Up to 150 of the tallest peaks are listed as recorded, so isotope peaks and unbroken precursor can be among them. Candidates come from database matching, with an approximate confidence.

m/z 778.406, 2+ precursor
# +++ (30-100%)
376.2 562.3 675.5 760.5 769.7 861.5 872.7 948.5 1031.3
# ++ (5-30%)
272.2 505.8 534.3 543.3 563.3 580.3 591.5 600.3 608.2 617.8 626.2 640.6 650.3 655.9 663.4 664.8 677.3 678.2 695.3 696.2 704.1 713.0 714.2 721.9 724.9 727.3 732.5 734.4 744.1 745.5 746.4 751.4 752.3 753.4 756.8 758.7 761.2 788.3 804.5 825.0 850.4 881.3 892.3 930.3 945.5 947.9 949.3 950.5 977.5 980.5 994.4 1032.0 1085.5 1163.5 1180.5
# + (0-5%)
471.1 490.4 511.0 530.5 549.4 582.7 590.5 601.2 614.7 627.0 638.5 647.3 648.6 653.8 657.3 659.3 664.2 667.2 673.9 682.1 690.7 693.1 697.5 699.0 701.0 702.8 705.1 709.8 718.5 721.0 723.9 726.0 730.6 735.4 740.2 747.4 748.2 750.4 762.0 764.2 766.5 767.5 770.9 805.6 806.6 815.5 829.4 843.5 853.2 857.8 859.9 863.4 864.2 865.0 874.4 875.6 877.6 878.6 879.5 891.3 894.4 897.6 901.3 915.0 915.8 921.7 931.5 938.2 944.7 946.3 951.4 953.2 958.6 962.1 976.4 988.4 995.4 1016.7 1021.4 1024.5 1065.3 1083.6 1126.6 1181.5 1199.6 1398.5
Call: LNENHSGELWK[+229.1629] (very high, 99%)
Modifications: a TMT 6/10/11-plex tag on K11; Chemical formula: C66[13C]4H107N18[15N]O21; Calculated monoisotopic mass: 1554.7993 Da; Share of listed intensity explained: 45%; Cleavages seen: 10 of 10; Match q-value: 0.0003; Source protein: Scaffold protein ILK (ILK, Q13418); Observed mass: 1554.797 Da; Residues whose order the peaks leave open: none
Annotation: parent-H2O(2+) 769.7 | y6 948.5 | y5 861.5 | y2 562.3 | y1 376.2 | y3 675.5 | b5 608.2 | b6 695.3 | b9 994.4 | b10 1180.5 | b8 881.3 | y7 1085.5 | y8(2+) 600.3 | y7(2+) 543.3 | y10(2+) 721.9 | y9(2+) 664.8 | y9-H2O(2+) 655.9 | a5 580.3 | y8-H2O(2+) 591.5 | b7 752.3 | y7-H2O(2+) 534.3 | y4 804.5 | b10-NH3 1163.5 | b6-H2O 677.3 | y2 13C 563.3 | b6 13C 696.2 | b8-H2O 863.4 | b4 471.1 | y8 1199.6 | b9 13C 995.4 | b9-H2O 976.4 | y4 13C 805.6

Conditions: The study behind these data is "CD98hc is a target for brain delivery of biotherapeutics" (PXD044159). The sample was prepared from Homo sapiens. Protease: trypsin. Setup: Orbitrap Fusion, CID. The fragment scans are low resolution (about ±0.5 m/z).